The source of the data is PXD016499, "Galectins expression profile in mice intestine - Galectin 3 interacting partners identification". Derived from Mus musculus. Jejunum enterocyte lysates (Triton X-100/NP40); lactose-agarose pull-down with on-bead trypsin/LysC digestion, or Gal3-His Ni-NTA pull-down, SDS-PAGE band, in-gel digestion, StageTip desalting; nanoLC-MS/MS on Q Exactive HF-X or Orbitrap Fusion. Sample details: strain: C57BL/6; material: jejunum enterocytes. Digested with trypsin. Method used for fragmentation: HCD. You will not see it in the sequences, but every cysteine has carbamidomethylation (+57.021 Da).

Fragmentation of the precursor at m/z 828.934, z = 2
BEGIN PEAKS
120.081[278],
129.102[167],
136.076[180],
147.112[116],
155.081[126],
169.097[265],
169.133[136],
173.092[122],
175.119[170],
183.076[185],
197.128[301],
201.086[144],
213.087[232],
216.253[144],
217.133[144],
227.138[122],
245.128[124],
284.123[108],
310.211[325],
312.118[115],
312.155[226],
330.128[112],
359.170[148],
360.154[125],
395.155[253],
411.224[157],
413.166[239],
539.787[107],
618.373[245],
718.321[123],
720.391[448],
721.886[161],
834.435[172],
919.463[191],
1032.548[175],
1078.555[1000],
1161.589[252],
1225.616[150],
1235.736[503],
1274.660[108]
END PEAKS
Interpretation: DVPALEITH[+15.9949]TFLER
Confidence: favoured
Marked peaks:
b7-H2O+	720.391
immonium F	120.081
y9+	1161.589
b3+	312.155
y7+	919.463
y8+	1032.548
y1+	175.119
y12++	721.886
int. PALE	411.224